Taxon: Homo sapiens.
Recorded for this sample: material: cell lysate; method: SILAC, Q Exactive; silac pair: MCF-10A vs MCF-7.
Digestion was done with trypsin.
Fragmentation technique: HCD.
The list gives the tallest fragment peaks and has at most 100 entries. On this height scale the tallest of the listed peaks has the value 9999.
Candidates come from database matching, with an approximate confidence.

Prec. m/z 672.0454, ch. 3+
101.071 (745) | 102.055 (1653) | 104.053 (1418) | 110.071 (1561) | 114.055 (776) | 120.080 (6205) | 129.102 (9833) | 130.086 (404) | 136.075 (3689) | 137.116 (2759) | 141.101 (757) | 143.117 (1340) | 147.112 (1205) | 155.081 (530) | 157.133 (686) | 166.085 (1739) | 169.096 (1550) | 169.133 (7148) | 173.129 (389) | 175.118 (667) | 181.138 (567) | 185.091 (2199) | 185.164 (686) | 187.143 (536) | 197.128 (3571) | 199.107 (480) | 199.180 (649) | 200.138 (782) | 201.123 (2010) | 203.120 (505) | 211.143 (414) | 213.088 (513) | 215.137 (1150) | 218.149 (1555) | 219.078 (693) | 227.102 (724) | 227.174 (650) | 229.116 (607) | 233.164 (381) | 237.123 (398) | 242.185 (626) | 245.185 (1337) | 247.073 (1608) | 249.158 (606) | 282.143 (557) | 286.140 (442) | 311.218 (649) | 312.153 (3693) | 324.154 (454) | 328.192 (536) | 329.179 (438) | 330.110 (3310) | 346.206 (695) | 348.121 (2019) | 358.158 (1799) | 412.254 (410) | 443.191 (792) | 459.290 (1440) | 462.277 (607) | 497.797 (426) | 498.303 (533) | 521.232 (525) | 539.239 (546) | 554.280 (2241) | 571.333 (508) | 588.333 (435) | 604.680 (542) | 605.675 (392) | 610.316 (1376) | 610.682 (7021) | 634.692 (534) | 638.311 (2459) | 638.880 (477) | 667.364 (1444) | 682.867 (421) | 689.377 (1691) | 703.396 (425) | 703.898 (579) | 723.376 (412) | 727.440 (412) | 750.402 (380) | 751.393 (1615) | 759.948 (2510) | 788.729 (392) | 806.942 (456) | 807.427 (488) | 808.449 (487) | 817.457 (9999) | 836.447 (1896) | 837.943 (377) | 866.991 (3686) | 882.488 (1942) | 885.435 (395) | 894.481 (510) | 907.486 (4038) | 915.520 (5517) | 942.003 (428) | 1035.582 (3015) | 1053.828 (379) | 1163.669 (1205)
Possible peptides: {"[Acetyl]-AAPVDLELKKAFTELQAK": "secure"}
Molecular formula: C92H152N22O28 | Theoretical neutral mass: 2013.1146 Da | Mass error: -0.1 ppm | Bonds covered: 17 of 17 | Source protein: Prefoldin subunit 1 (PFDN1, O60925) | Organism: Homo sapiens | Neutral mass: 2013.114 Da | Order taken from the database: none
Assigned peaks: 817.46 y14²⁺ | 129.10 y1-H2O | 610.68 y16³⁺ | 120.08 imm F | 915.52 y16²⁺ | 907.49 y8 | 312.15 int PVD | 866.99 y15²⁺ | 1035.58 y9 | 759.95 y13²⁺ | 554.28 int PVDLE | 185.09 b2 | 201.12 y2-NH3 | 836.45 y7 | 358.16 int DLE | 689.38 y6 | 102.06 imm E | 218.15 y2 | 667.36 int PVDLEL | 459.29 y4 | 147.11 y1 | 1163.67 y10 | 200.14 y2-H2O | 114.06 b1 | 101.07 imm Q | 346.21 y3 | 703.90 y12²⁺ M+1 | 282.14 b3 | 808.45 y14-H2O²⁺ | 638.88 y11²⁺ | 329.18 y3-NH3 | 588.33 y5 | 703.40 y12²⁺ | 130.09 y1-NH3